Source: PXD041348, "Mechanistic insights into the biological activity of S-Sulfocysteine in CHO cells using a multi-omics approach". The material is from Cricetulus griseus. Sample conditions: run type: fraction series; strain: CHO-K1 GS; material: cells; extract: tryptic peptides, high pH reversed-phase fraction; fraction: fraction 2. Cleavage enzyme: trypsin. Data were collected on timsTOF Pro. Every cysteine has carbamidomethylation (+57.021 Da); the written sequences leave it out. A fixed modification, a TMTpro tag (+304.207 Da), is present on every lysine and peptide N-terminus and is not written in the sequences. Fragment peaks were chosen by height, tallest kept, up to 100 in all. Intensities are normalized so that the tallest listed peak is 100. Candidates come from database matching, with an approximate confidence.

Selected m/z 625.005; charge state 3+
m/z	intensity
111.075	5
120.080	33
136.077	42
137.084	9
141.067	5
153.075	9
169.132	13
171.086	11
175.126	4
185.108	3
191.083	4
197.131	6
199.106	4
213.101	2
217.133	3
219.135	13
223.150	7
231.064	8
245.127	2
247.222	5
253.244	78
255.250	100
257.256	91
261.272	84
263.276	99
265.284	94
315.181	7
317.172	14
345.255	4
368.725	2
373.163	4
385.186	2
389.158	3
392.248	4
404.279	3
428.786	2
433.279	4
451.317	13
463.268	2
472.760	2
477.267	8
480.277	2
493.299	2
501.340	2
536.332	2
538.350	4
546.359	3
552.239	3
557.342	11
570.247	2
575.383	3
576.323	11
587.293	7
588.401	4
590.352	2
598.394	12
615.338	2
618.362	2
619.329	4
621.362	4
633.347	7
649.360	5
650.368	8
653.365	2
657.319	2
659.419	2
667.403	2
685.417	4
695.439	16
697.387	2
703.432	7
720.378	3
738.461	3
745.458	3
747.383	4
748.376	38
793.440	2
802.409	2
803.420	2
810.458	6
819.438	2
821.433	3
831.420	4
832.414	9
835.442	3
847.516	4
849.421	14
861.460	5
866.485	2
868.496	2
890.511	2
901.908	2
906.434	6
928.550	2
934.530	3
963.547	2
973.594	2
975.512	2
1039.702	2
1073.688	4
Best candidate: GDVGDTITDPFK (prob. 0.90)
Calculated monoisotopic mass: 1872.0126 Da | Share of listed intensity explained: 17% | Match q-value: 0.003 | From protein: Destrin (Dstn, G3GVX2) | Species: Cricetulus griseus | Neutral mass: 1871.993 Da | Residues whose order the peaks leave open: G1-D2, I7-T8
Assignments: y1 = 451.317; y2 = 598.394; y3 = 695.439; y4 = 810.458; y9 2+ = 649.360; b2 = 477.267; b3 = 576.323; b4 = 633.347; b5 = 748.376; b6 = 849.421; y4-NH3 = 793.440; y11-H2O 2+ = 747.383; b4-H2O = 615.338; b6-H2O = 831.420; a5 = 720.378; a6 = 821.433; prec-NH3 3+ = 619.329; immonium F = 120.080